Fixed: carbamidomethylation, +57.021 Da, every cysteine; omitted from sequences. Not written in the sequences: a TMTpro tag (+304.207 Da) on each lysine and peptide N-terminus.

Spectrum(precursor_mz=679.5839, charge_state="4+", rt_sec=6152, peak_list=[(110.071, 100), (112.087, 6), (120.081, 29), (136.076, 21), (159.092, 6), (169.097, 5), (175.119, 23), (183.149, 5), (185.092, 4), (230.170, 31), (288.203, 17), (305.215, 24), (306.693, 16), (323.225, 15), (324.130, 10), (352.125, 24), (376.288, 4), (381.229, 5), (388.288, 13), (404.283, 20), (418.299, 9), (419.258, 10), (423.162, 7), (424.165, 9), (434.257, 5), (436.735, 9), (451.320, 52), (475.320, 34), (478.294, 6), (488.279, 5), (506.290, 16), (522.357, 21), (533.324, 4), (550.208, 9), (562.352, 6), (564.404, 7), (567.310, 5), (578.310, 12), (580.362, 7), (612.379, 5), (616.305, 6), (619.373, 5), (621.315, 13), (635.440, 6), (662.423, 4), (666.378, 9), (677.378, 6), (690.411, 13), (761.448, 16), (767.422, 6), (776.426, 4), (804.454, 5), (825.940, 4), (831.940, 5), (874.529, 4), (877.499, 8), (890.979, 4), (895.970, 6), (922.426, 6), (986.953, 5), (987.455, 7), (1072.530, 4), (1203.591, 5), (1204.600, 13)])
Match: VAHMEFCYQELCQLAAERR, 0.90
Modified residues: only the fixed ones
Molecular formula: C110[13C]7H184N32[15N]2O34S3
Residues whose order the peaks leave open: F6-R18
Marked peaks: imm H at 110.071 | imm R-NH3 at 112.087 | imm F at 120.081 | imm Y at 136.076 | y1 at 175.119 | cleaved tag at 305.215 | b3²⁺ at 306.693 | a1 at 376.288 | b1 at 404.283 | b5²⁺ at 436.735 | b2 at 475.320 | b3 at 612.379 | y14²⁺ at 922.426 | y15²⁺ at 986.953 | y15²⁺ iso1 at 987.455

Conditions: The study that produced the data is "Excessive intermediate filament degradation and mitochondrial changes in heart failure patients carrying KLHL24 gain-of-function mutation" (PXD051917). The sample comes from Homo sapiens. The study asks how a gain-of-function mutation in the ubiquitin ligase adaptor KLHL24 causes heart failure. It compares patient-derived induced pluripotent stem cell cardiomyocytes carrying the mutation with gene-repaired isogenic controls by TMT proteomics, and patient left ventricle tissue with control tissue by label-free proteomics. Protease used: trypsin. For these measurements the instrument was Orbitrap Exploris 480 and fragmentation was done by HCD.